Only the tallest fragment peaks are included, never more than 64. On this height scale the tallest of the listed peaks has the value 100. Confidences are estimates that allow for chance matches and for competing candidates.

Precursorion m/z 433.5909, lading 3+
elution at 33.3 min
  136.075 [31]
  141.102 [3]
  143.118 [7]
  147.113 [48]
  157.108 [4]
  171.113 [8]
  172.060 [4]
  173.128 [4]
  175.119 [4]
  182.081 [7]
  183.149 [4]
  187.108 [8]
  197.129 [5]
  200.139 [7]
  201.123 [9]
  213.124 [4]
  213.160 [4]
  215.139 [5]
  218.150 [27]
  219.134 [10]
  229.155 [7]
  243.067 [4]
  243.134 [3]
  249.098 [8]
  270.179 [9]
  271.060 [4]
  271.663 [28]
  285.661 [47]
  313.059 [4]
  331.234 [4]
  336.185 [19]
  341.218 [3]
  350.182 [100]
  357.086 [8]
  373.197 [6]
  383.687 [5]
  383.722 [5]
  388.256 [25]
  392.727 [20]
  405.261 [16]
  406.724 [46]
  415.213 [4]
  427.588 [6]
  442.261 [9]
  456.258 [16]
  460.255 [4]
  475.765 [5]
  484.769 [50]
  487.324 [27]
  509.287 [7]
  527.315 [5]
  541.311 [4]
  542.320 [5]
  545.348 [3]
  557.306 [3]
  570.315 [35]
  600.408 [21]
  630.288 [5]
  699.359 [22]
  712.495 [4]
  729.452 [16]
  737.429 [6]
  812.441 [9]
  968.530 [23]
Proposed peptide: RLYHELVGLAK, probability 0.99
PTMs: none | Elemental formula: C60H99N17O15 | Matched intensity: 74% | Backbone bonds with an ion: 7 of 10 | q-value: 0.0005 | Species: Homo sapiens | Neutral mass: 1297.751 Da | Residues whose order the peaks leave open: R1-H4
Fragment matches:
ion	m/z
y1	147.113
y2	218.150
y3	331.234
y4	388.256
y5	487.324
y6	600.408
y7	729.452
b4	570.315
b4²⁺	285.661
b5	699.359
b5²⁺	350.182
b6	812.441
b6²⁺	406.724
b7²⁺	456.258
b8	968.530
b8²⁺	484.769
b9²⁺	541.311
y2-H2O	200.139
y2-NH3	201.123
b8-H2O²⁺	475.765
a3	405.261
a4	542.320
prec-H2O³⁺	427.588
int GL-CO	143.118
int GL	171.113
int LV	213.160
int EL-CO	215.139
int EL	243.134
int LVG	270.179
int VGLA	341.218
Imm-Y	136.075

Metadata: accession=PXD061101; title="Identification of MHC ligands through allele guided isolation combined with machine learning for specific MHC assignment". Sample: Homo sapiens. Note that the peptides were measured with no protease digestion. Instrument and fragmentation method: Q Exactive, HCD.